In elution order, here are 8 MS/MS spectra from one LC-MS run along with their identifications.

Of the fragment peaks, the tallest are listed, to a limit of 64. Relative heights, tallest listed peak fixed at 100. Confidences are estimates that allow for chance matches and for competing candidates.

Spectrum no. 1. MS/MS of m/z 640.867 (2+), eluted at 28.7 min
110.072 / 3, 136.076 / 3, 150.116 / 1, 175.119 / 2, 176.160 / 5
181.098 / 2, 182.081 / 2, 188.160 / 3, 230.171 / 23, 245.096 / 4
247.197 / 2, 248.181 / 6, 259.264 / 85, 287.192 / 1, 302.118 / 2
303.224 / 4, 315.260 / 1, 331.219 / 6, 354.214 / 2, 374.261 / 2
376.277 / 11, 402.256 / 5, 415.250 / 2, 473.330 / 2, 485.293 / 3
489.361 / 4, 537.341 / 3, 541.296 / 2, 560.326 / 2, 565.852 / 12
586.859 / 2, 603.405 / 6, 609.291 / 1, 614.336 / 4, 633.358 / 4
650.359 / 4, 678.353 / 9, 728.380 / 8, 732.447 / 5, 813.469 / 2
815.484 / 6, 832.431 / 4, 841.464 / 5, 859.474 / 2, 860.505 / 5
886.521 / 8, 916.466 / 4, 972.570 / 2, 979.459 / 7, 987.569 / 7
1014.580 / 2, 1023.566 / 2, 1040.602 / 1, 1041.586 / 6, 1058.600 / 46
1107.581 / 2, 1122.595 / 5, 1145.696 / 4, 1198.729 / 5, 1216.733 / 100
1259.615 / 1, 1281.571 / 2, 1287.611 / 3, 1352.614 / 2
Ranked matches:
- [TMT6plex]-TAM[Oxidation]ENLK[TMT6plex] (prob. 90%)
Peak annotations: 230.171 is tag ion | 303.224 is a1 | 331.219 is b1 | 374.261 is a2 | 376.277 is y1 | 402.256 is b2 | 485.293 is b3-CH4SO | 489.361 is y2 | 603.405 is y3 | 614.336 is b4-CH4SO | 728.380 is b5-CH4SO | 732.447 is y4 | 815.484 is y5-CH4SO | 841.464 is b6-CH4SO | 886.521 is y6-CH4SO

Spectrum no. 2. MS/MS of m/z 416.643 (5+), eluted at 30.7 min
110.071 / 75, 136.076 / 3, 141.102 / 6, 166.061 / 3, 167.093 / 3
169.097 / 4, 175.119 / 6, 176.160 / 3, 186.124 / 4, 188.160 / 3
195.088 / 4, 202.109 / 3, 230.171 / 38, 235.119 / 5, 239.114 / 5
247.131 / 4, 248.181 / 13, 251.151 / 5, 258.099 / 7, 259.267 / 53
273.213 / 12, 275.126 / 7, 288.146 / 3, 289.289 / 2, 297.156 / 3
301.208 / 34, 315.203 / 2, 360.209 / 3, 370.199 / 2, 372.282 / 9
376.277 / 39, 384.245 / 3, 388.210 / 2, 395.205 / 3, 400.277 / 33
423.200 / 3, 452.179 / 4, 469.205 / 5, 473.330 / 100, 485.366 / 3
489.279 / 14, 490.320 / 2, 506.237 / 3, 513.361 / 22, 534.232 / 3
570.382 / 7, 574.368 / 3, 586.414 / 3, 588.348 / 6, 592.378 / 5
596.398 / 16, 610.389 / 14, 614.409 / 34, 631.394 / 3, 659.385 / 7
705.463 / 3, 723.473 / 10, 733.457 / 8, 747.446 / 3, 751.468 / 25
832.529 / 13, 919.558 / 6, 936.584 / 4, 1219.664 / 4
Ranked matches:
- [TMT6plex]-AVLTHPAQGDLHHPK[TMT6plex] (prob. 99%)
Peak annotations: 110.071 is immonium H | 141.102 is PA-CO internal | 169.097 is PA internal | 230.171 is tag ion | 235.119 is HP internal | 239.114 is TH internal | 247.131 is HH-CO internal | 251.151 is LH internal | 273.213 is a1 | 275.126 is HH internal | 297.156 is PAQ internal | 301.208 is b1 | 372.282 is a2 | 376.277 is y1 | 388.210 is LHH internal | 400.277 is b2 | 423.200 is GDLH internal | 469.205 is PAQGD internal | 473.330 is y2 | 485.366 is a3 | 513.361 is b3 | 586.414 is a4 | 592.378 is y3-H2O | 596.398 is b4-H2O | 610.389 is y3 | 614.409 is b4 | 723.473 is a5 | 733.457 is b5-H2O | 747.446 is y4 | 751.468 is b5 | 919.558 is b7 | 1219.664 is b10

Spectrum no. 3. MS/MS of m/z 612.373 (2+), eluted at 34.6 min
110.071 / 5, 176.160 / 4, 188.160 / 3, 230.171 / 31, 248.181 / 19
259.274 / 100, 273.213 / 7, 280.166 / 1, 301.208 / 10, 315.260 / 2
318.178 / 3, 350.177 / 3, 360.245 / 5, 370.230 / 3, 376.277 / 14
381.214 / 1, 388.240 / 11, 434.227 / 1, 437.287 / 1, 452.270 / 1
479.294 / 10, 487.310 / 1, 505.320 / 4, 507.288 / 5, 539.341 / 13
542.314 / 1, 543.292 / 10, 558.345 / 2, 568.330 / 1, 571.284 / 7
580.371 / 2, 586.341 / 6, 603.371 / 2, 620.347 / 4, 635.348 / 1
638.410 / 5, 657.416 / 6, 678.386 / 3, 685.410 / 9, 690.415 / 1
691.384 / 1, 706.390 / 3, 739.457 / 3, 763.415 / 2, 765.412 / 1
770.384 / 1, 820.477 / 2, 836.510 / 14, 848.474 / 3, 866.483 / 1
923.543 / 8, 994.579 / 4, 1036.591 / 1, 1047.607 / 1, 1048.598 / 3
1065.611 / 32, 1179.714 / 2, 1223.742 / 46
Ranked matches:
- [TMT6plex]-ASPTVYK[TMT6plex] (prob. 99%)
Peak annotations: 230.171 is tag ion | 273.213 is a1 | 301.208 is b1 | 360.245 is a2 | 370.230 is y4++ | 376.277 is y1 | 388.240 is b2 | 539.341 is y2 | 558.345 is a4 | 568.330 is b4-H2O | 586.341 is b4 | 603.371 is precursor-H2O++ | 638.410 is y3 | 657.416 is a5 | 685.410 is b5 | 739.457 is y4 | 820.477 is a6 | 836.510 is y5 | 848.474 is b6 | 923.543 is y6 | 1223.742 is precursor

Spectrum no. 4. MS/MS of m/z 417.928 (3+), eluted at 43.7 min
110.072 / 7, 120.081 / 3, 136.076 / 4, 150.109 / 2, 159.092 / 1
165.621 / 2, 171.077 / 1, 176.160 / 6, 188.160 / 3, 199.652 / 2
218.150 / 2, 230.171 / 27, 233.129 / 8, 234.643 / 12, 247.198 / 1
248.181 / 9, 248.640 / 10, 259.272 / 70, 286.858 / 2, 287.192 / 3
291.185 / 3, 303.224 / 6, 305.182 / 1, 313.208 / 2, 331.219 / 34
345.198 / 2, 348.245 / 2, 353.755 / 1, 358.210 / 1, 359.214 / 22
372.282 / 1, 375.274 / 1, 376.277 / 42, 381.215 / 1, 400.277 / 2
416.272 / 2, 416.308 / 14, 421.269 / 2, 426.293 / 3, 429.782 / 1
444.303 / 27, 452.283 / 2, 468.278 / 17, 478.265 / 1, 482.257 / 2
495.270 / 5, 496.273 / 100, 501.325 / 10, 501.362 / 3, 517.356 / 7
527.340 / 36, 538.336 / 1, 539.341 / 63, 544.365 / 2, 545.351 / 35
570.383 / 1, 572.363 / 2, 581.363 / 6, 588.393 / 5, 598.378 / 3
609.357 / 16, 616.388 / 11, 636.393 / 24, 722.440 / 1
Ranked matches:
- [TMT6plex]-TITAPYK[TMT6plex] (prob. 99%)
Peak annotations: 136.076 is immonium Y | 230.171 is tag ion | 303.224 is a1 | 331.219 is b1 | 376.277 is y1 | 416.308 is a2 | 426.293 is b2-H2O | 444.303 is b2 | 452.283 is y6-H2O++ | 517.356 is a3 | 527.340 is b3-H2O | 539.341 is y2 | 545.351 is b3 | 588.393 is a4 | 598.378 is b4-H2O | 616.388 is b4 | 636.393 is y3

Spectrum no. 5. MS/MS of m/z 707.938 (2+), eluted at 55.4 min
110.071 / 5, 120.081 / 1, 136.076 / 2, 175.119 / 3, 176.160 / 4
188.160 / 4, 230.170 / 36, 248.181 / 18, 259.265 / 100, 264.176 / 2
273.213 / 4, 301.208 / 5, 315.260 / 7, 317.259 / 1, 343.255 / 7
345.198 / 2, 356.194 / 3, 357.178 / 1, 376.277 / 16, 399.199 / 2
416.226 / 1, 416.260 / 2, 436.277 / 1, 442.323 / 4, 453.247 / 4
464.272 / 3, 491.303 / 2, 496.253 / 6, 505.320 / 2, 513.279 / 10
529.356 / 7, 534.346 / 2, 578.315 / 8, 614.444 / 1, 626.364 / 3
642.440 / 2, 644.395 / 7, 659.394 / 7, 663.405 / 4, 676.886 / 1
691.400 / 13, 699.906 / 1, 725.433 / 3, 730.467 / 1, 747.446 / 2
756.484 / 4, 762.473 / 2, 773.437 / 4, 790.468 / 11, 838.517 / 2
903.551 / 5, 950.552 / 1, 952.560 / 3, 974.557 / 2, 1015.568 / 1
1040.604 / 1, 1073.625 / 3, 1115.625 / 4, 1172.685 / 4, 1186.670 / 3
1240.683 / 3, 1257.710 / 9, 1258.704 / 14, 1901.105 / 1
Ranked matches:
- [TMT6plex]-IVSINPADK[TMT6plex] (prob. 90%)
Peak annotations: 230.170 is tag ion | 315.260 is a1 | 343.255 is b1 | 376.277 is y1 | 442.323 is b2 | 491.303 is y2 | 529.356 is b3 | 614.444 is a4 | 642.440 is b4 | 659.394 is y4 | 756.484 is b5 | 773.437 is y5
Probable co-eluting peptide: [TMT6plex]-AYNLVIPPSGR, 2+, precursor 708.41. Ions: 175.119 is y1 | 416.226 is y4 | 464.272 is b2 | 513.279 is y5 | 578.315 is b3 | 626.364 is y6 | 691.400 is b4 | 725.433 is y7 | 790.468 is b5 | 838.517 is y8 | 903.551 is b6 | 952.560 is y9 | 1115.625 is y10

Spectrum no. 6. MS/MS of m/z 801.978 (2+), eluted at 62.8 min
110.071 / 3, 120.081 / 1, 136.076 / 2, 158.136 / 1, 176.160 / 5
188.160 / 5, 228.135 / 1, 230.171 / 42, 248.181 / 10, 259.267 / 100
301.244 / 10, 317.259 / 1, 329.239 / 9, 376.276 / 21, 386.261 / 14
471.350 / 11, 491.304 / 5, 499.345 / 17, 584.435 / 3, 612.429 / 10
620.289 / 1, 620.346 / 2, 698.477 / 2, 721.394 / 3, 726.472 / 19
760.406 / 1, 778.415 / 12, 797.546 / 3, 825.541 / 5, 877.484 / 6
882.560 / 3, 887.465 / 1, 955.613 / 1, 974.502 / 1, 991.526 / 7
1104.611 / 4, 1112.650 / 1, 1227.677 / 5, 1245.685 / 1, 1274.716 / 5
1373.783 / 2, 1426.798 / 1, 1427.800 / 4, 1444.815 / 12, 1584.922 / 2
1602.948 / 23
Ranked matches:
- [TMT6plex]-VGLLNVGTEDK[TMT6plex] (prob. 99%)
Peak annotations: 228.135 is LN internal | 230.171 is tag ion | 301.244 is a1 | 329.239 is b1 | 376.276 is y1 | 386.261 is b2 | 471.350 is a3 | 491.304 is y2 | 499.345 is b3 | 584.435 is a4 | 612.429 is b4 | 620.346 is y3 | 698.477 is a5 | 721.394 is y4 | 726.472 is b5 | 760.406 is y5-H2O | 778.415 is y5 | 797.546 is a6 | 825.541 is b6 | 877.484 is y6 | 882.560 is b7 | 974.502 is y7-NH3 | 991.526 is y7 | 1104.611 is y8 | 1112.650 is b9 | 1227.677 is b10 | 1274.716 is y10 | 1602.948 is precursor

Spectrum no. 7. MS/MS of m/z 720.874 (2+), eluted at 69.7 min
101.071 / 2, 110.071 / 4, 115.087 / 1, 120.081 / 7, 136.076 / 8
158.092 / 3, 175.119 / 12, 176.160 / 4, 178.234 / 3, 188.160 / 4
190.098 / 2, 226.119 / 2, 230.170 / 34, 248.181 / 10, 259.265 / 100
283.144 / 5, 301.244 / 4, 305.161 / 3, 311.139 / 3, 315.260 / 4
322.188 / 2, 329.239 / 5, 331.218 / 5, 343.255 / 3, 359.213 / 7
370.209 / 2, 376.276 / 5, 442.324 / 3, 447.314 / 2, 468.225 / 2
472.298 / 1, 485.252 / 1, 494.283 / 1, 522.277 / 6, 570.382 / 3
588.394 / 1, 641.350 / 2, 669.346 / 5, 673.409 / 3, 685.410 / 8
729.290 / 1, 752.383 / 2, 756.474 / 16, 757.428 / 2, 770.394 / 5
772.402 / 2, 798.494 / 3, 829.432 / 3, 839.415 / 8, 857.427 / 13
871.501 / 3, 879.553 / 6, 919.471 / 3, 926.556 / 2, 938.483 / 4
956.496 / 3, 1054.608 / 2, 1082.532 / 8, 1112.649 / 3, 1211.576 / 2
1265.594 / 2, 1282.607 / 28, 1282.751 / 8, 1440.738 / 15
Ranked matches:
- [TMT6plex]-EYFTSVYFR (prob. 99%)
Peak annotations: 120.081 is immonium F | 136.076 is immonium Y | 158.092 is y1-NH3 | 175.119 is y1 | 230.170 is tag ion | 305.161 is y2-NH3 | 322.188 is y2 | 331.218 is a1 | 359.213 is b1 | 468.225 is y3-NH3 | 485.252 is y3 | 494.283 is a2 | 522.277 is b2 | 641.350 is a3 | 669.346 is b3 | 752.383 is b4-H2O | 770.394 is b4 | 772.402 is y6 | 829.432 is a5 | 839.415 is b5-H2O | 857.427 is b5 | 919.471 is y7 | 938.483 is b6-H2O | 956.496 is b6 | 1082.532 is y8 | 1440.738 is precursor

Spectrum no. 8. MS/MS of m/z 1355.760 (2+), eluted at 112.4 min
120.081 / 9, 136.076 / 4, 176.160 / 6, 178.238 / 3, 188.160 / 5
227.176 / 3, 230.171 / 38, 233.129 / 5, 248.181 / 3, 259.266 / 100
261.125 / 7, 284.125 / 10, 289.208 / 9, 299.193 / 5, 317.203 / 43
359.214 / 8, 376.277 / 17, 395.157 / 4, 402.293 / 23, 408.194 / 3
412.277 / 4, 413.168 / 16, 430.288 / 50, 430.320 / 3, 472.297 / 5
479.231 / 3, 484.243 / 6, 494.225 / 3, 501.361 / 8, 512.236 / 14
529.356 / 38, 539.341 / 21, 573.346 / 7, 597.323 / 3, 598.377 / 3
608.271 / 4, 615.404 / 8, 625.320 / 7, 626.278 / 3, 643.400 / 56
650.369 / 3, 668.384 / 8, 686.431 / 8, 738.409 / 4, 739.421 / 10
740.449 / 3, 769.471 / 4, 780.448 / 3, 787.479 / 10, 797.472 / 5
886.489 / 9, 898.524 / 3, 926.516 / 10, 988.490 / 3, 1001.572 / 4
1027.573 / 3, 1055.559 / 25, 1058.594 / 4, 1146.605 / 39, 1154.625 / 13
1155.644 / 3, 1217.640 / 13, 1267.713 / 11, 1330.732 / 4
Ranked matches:
- [TMT6plex]-SIVNPGEEVIILAPYFAEYK[TMT6plex] (prob. 99%)
Peak annotations: 120.081 is immonium F | 136.076 is immonium Y | 227.176 is II internal | 230.171 is tag ion | 233.129 is PY-CO internal | 261.125 is PY internal | 284.125 is PGE internal | 289.208 is a1 | 317.203 is b1 | 376.277 is y1 | 402.293 is a2 | 408.194 is PYF internal | 412.277 is b2-H2O | 413.168 is PGEE internal | 430.288 is b2 | 479.231 is APYF internal | 501.361 is a3 | 512.236 is PGEEV internal | 529.356 is b3 | 539.341 is y2 | 608.271 is PYFAE internal | 615.404 is a4 | 625.320 is PGEEVI internal | 643.400 is b4 | 650.369 is y3-H2O | 668.384 is y3 | 739.421 is y4 | 740.449 is b5 | 780.448 is b6-NH3 | 797.472 is b6 | 886.489 is y5 | 898.524 is a7 | 926.516 is b7 | 1055.559 is b8 | 1146.605 is y7 | 1154.625 is b9 | 1217.640 is y8 | 1267.713 is b10 | 1330.732 is y9

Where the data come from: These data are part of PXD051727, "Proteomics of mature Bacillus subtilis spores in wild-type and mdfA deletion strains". The sample comes from Bacillus subtilis PY79. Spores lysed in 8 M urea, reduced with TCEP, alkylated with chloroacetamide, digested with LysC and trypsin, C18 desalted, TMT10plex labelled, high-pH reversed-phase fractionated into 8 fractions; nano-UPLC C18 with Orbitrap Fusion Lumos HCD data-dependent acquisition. Protease for the digest: trypsin.